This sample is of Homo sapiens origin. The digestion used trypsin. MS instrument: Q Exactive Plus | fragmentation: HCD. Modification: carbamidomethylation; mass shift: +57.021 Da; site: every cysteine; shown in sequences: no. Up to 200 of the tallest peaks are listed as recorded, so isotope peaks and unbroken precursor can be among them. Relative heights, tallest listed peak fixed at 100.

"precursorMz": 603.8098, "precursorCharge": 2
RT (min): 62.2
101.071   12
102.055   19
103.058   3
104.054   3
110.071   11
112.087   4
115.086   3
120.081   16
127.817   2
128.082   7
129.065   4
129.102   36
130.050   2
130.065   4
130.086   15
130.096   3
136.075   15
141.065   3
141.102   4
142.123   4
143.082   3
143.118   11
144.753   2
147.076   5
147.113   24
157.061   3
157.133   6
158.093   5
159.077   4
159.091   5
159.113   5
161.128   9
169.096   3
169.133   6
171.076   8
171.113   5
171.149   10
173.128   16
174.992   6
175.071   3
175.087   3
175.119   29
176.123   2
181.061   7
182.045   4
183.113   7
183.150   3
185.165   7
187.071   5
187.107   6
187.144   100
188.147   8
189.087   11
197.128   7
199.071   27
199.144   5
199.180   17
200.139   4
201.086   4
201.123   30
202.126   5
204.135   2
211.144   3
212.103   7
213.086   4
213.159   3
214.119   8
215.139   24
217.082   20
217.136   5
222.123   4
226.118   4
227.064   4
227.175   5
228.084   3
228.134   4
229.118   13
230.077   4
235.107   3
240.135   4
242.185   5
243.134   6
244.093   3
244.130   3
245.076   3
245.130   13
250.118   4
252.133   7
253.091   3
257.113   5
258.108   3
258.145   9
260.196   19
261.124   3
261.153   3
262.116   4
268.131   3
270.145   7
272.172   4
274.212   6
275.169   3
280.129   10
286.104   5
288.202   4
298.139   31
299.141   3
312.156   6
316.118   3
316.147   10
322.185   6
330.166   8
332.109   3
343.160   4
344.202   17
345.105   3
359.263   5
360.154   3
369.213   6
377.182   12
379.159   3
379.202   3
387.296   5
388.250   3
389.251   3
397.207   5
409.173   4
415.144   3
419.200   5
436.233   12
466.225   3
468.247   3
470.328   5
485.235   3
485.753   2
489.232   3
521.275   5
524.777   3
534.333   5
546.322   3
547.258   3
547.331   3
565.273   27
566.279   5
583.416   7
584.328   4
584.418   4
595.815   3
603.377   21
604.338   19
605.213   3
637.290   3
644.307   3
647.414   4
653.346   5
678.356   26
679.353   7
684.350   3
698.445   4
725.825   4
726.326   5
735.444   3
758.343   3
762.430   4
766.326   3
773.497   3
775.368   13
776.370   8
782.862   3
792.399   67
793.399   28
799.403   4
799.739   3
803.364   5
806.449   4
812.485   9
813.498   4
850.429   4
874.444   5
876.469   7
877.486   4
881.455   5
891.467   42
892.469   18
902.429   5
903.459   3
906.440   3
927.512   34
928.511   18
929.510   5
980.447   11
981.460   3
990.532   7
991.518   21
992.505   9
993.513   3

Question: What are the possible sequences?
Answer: ESVVNLENFR
Reliability: very strong, 99%
Lower-ranked matches: none found

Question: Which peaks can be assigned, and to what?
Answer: 175.12 (y1), 322.19 (y2), 436.23 (y3), 565.27 (y4), 678.36 (y5), 792.40 (y6), 891.47 (y7), 990.53 (y8), 217.08 (b2), 316.15 (b3), 158.09 (y1-NH3), 419.20 (y3-NH3), 547.26 (y4-H2O), 775.37 (y6-NH3), 874.44 (y7-NH3), 199.07 (b2-H2O), 298.14 (b3-H2O), 397.21 (b4-H2O), 102.06 (a1), 189.09 (a2), 112.09 (imm R-NH3), 120.08 (imm F), 103.06 (a1+i), 176.12 (y1+i), 299.14 (b3-H2O+i), 566.28 (y4+i), 679.35 (y5+i), 776.37 (y6-NH3+i), 793.40 (y6+i), 892.47 (y7+i)

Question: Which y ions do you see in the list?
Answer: y1, y2, y3, y4, y5, y6, y7 and y8.